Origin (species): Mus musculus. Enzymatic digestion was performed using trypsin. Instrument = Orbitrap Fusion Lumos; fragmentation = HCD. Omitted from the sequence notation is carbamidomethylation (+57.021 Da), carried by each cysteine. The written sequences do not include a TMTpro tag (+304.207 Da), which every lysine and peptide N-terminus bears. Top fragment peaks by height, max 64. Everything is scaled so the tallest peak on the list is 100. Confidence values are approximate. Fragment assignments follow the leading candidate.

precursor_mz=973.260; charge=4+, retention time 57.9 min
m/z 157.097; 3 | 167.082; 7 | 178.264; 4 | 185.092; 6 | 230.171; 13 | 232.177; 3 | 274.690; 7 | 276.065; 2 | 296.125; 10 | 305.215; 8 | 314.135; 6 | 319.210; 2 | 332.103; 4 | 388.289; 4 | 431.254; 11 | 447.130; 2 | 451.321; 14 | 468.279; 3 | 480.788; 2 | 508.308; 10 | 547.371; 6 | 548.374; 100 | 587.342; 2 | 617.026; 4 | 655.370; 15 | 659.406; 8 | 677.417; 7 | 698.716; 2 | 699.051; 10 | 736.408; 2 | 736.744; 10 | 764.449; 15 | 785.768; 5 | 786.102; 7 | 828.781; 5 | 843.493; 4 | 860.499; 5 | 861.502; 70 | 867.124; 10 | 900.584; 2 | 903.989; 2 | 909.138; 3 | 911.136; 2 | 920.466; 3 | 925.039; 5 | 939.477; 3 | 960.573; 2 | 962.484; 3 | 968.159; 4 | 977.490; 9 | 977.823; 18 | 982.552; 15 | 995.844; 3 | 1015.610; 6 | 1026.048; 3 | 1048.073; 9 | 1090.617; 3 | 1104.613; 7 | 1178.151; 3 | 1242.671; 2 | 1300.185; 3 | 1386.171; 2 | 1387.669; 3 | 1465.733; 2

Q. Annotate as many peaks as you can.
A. 451.321: y1 +K, 548.374: y2 +P, 274.690: y2²⁺, 677.417: y3 +E, 764.449: y4 +S, 861.502: y5 +P, 431.254: y5²⁺, 960.573: y6 +V, 480.788: y6²⁺, 468.279: b1 +Y, 900.584: b2 +K, 1015.610: b3 +D, 508.308: b3²⁺, 587.342: b5²⁺ +SA, 925.039: b8²⁺ +QKD, 617.026: b8³⁺, 982.552: b9²⁺ +D, 655.370: b9³⁺, 1048.073: b10²⁺ +M, 699.051: b10³⁺, 1104.613: b11²⁺ +I, 736.744: b11³⁺, 1178.151: b12²⁺ +F, 785.768: b12³⁺, 1242.671: b13²⁺ +E, 828.781: b13³⁺, 1300.185: b14²⁺ +D, 867.124: b14³⁺, 920.466: b15³⁺ +C, 939.477: b16³⁺ +G, 1465.733: b17²⁺ +N, 977.490: b17³⁺, 659.406: y3-H2O, 843.493: y5-H2O, 1386.171: y19-NH3²⁺, 157.097: PS-CO internal, 167.082: PS-H2O internal, 185.092: PS internal, 276.065: DC internal, 296.125: PSE-H2O internal, 314.135: PSE internal, 332.103: CGN internal, 447.130: DCGN internal, 305.215: cleaved tag, 786.102: b12³⁺ 13C, 977.823: b17³⁺ 13C

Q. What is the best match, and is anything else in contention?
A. YKDSAQKDDMIFEDCGNVPSEPK
Confidence in the match: 99%